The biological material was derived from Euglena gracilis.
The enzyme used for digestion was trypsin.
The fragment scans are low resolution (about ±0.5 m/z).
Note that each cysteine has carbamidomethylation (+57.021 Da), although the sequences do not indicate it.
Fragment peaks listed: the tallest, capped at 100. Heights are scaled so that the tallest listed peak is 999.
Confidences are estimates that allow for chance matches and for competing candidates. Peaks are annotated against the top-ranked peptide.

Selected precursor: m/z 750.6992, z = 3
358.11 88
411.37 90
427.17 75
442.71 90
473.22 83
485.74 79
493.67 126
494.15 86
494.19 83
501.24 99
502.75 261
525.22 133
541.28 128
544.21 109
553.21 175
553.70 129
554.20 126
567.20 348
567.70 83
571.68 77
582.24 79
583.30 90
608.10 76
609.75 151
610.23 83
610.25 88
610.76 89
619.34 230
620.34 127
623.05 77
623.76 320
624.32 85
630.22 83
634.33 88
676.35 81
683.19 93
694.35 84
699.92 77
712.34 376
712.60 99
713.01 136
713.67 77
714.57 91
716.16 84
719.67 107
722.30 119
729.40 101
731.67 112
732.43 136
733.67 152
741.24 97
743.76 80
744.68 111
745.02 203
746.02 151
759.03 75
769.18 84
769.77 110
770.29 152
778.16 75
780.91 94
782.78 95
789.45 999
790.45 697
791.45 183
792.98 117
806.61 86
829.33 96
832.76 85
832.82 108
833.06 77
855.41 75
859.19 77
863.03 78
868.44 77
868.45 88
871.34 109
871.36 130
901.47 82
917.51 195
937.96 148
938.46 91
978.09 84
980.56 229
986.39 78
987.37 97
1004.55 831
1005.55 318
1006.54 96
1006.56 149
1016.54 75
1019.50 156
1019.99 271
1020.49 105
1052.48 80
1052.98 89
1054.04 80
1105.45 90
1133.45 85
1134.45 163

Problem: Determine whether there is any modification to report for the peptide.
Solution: Yes. Modification(s): a diglycine remnant of ubiquitin on K15.

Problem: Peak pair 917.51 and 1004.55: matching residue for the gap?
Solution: The interval measures 87.04 and matches serine (S), residue mass 87.03.

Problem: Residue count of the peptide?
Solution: 18 residues long.

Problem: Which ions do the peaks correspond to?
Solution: y4 = 619.34; y5 +L = 732.43; y6 +G = 789.45; y7 +Q = 917.51; y8 +S = 1004.55; y16(2+) = 1019.50; y17(3+) +P = 712.34; b6 = 770.29; b7 +T = 871.36; b8 +D = 986.39; b9 +F = 1133.45; b9(2+) = 567.20; b10(2+) +L = 623.76; b17(2+) = 1052.48; b3-18 = 358.11; y8 isotope = 1005.55

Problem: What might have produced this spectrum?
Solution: DPYQEHTDFLSQGLK(gg)MVK, 0.99

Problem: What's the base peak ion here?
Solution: Peak m/z 789.45 -> y6: the last 6 residues (GLKMVK), charge 1+.

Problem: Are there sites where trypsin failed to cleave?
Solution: It has none.

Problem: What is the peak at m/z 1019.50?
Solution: Peak at m/z 1019.50, assigned y16(2+): the last 16 residues (YQEHTDFLSQGLKMVK), charge 2+.